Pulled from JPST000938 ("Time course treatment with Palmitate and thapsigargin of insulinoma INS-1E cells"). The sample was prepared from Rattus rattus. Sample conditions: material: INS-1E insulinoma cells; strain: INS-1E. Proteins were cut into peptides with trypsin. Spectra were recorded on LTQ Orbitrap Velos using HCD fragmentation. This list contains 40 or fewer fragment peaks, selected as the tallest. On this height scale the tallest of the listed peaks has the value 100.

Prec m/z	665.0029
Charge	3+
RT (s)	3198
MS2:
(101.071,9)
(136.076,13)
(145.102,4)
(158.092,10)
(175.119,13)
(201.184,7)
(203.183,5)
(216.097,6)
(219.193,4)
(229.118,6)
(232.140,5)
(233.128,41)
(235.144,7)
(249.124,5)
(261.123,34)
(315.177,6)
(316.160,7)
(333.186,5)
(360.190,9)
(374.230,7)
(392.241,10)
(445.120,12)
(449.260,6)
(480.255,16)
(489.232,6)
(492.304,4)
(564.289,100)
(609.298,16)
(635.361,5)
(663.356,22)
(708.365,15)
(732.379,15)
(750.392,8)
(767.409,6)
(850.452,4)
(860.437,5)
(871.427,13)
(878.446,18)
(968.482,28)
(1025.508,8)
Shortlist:
1. [+304.2054]-SGDVSQFPYVEFTGR [0.99]
Chemical formula: C83[13C]7H133N22[15N]O28 | Calculated mass: 1991.9896 Da | Share of listed intensity explained: 89% | Bond coverage: 14 of 14 | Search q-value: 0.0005 | Precursor neutral mass: 1991.987 Da
Ion assignments: {"101.071": "imm(Q)", "136.076": "imm(Y)", "158.092": "y1-NH3", "175.119": "y1", "216.097": "int(SQ)", "229.118": "int(VE)", "232.140": "y2", "233.128": "int(PY-CO)", "249.124": "int(FT)", "261.123": "int(PY)", "315.177": "y3-H2O", "316.160": "y3-NH3", "333.186": "y3", "360.190": "int(PYV)", "392.241": "b1", "449.260": "b2", "480.255": "y4", "489.232": "int(PYVE)", "564.289": "b3", "609.298": "y5", "635.361": "a4", "663.356": "b4", "708.365": "y6", "732.379": "b5-H2O", "750.392": "b5", "850.452": "a6", "860.437": "b6-H2O", "871.427": "y7", "878.446": "b6", "968.482": "y8", "1025.508": "b7"}